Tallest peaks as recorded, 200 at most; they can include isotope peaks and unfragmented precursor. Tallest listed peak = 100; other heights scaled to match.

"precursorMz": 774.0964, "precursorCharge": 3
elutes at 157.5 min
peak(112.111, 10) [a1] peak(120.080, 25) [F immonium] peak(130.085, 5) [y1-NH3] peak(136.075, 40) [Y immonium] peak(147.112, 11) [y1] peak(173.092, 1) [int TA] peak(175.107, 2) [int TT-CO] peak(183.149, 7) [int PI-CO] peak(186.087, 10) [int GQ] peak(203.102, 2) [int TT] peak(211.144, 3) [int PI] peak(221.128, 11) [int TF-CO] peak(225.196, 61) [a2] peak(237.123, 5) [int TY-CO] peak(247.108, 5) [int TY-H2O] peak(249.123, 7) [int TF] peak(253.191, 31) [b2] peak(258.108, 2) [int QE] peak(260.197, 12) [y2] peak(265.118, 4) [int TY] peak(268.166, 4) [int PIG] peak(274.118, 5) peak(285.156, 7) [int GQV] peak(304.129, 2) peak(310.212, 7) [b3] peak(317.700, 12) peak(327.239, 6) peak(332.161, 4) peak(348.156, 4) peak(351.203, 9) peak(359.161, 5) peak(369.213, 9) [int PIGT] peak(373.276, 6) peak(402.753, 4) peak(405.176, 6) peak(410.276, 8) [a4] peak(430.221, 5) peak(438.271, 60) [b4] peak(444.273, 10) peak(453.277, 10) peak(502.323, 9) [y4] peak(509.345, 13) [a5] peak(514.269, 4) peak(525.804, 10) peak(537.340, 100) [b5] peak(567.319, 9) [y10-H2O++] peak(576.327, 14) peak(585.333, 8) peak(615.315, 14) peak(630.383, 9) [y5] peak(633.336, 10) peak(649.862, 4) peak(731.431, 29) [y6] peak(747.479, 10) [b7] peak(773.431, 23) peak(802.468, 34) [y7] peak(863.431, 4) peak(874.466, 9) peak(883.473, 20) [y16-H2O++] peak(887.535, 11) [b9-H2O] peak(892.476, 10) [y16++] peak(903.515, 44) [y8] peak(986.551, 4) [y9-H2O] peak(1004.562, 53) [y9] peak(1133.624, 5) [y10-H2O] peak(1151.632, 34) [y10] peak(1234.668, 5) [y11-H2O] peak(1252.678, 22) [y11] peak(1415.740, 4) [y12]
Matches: {"[+26.0157]-LIGQVPIGTYTFTTATQEIIK": 0.90}
Share of listed intensity explained: 80% | Bonds covered: 16 of 20 | From protein: Venom allergen/ancylostoma secreted protein-like 1 isoform 3 (G4XWW5) | Taxon: Heligmosomoides polygyrus | Residues whose order the peaks leave open: L1-I2, P6-I7, G8-T9, E18-I19

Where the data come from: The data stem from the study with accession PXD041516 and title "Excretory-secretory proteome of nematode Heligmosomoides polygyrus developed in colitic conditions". organism=Heligmosomoides polygyrus bakeri. L4 larvae collected 6 days post infection, cultured in vitro by sex; excretory-secretory proteins trypsin digested; LC-MS/MS on LTQ Orbitrap Elite (HCD); Mascot search against NCBInr Nematoda. Experimental condition: material: excretory-secretory products; time: L4 stage (6 days post infection). The peptides come from proteins digested with trypsin. Instrument = LTQ Orbitrap Elite.